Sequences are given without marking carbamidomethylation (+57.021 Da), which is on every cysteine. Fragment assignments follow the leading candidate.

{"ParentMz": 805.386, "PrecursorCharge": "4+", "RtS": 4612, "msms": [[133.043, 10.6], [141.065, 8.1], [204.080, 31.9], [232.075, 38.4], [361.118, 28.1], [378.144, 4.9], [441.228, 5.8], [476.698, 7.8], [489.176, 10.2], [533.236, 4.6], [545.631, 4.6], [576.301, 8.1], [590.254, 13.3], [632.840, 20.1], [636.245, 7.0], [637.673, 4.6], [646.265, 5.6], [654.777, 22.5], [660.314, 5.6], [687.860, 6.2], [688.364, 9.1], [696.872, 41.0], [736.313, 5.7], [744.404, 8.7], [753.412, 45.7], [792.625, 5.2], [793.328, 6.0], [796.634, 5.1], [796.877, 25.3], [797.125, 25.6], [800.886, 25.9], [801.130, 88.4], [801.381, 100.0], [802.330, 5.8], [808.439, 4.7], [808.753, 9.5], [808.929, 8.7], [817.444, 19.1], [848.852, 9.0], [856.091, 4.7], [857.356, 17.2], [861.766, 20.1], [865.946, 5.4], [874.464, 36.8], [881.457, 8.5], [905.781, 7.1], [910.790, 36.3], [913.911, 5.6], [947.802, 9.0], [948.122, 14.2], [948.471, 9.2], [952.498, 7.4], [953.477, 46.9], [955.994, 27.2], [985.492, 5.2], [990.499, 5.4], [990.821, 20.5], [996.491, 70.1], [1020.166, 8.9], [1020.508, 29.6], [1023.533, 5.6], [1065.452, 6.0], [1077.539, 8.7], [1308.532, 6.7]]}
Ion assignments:
133.043  a1
204.080  a2
232.075  b2
361.118  b3
441.228  y7++
476.698  b7++
489.176  b4
533.236  b8++
576.301  y10++
590.254  b9++
632.840  y11++
636.245  b5
637.673  y16+++
646.265  b10-NH3++
654.777  b10++
687.860  y12-H2O++
688.364  y12-NH3++
696.872  y12++
736.313  b11++
744.404  y6
753.412  y13++
793.328  b12++
800.886  p-H2O++++
801.130  p-NH3++++
801.381  p-NH3++++ 13C
808.929  y14-NH3++
817.444  y14++
848.852  b13-NH3++
857.356  b13++
861.766  y21+++
865.946  y15-NH3++
874.464  y15++
881.457  y7
910.790  y22+++
913.911  b14++
952.498  y8
953.477  y23+++
955.994  y16++
996.491  y24+++
1020.166  y25+++
1020.508  y17++
1023.533  y9
1065.452  b8
1077.539  y18++
1308.532  b10
Shortlist: {"CAEQFCRLNEYNQLQLQAAHAQEQIR": 0.99}
Modified residues: only the fixed ones | Formula: C135H212N44O44S2 | Calculated mass: 3217.5145 Da | Backbone bonds with an ion: 19 of 25 | Measured neutral mass: 3217.515 Da

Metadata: The biological material was derived from Homo sapiens. Digest: trypsin. Method used for fragmentation: HCD.